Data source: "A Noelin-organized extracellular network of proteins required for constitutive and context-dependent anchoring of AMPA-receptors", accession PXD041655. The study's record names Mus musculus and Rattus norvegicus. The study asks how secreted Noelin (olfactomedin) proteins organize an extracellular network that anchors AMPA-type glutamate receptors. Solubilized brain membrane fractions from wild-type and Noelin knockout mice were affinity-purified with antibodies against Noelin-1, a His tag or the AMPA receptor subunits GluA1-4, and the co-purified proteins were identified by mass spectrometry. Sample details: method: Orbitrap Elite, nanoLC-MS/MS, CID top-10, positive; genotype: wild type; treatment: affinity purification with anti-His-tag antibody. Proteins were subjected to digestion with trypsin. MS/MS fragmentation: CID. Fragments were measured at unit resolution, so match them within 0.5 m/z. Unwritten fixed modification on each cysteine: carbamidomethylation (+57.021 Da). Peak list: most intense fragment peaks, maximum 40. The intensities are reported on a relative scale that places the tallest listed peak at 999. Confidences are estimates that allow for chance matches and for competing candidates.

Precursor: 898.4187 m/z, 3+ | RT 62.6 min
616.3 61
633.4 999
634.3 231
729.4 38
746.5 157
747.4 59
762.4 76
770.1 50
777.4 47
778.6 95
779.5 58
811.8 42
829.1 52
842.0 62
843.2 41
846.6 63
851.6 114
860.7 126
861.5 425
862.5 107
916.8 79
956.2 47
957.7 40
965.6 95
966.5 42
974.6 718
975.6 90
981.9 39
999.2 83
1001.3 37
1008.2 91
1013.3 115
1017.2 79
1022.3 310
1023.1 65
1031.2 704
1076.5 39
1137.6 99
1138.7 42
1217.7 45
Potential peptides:
  VHYAYQTNAS[+27.9949]TYEYIDIPFQNK | very low
  VHYAYQT[+27.9949]NASTYEYIDIPFQNK | very low
  VHYAYQTNAST[+27.9949]YEYIDIPFQNK | very low
Measured neutral mass: 2692.234 Da
Peaks accounted for, taking the likeliest candidate: 633.4 -> y5, 729.4 -> y6-NH3, 746.5 -> y6, 747.4 -> y6 isotope, 762.4 -> b6, 778.6 -> b13 2+, 851.6 -> b14-H2O 2+, 860.7 -> b14 2+, 861.5 -> y7, 862.5 -> y7 isotope, 916.8 -> b15 2+, 965.6 -> b16-H2O 2+, 974.6 -> y8 or b16 2+, 1031.2 -> b17 2+, 1137.6 -> y9, 1138.7 -> y9 isotope